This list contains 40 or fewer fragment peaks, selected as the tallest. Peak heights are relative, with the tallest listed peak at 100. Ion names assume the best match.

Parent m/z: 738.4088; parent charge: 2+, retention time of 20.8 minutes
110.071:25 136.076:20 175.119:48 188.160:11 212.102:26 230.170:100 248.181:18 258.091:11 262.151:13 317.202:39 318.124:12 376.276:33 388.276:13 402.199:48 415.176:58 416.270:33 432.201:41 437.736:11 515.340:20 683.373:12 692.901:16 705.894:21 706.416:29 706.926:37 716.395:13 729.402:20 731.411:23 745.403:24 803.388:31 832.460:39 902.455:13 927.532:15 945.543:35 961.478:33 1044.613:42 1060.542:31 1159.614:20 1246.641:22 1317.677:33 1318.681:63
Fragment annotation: {"y1": 175.119, "y3": 432.201, "y6": 745.403, "y8": 961.478, "y9": 1060.542, "y10": 1159.614, "b1": 317.202, "b2": 416.270, "b3": 515.340, "b5": 731.411, "b6": 832.460, "b7": 945.543, "b8": 1044.613, "y2-NH3": 318.124, "y3-NH3": 415.176, "b7-H2O": 927.532, "a2": 388.276, "p-H2O^2": 729.402, "int PC[Carbamidomethyl]": 258.091, "cleaved tag": 230.170}
Candidates:
#1 [TMT6plex]-SVVSETLVPC[Carbamidomethyl]R (99%)
Elemental formula: C60[13C]4H111N16[15N]O20S; Error: +0.9 ppm; Matched intensity: 57%; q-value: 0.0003; From protein: Bromodomain and WD repeat-containing protein 1 (BRWD1, A0A8V0YI94); Residues: 1868-1878; Protein's organism: Gallus gallus

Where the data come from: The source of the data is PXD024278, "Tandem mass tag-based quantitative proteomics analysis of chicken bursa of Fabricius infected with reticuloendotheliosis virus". Sample from Gallus gallus. Recorded for this sample: strain: specific-pathogen-free chicken; material: bursa of Fabricius; fraction: 5. The enzyme used for digestion was trypsin. Peptides were fragmented with HCD and the spectra were recorded on Q Exactive Plus.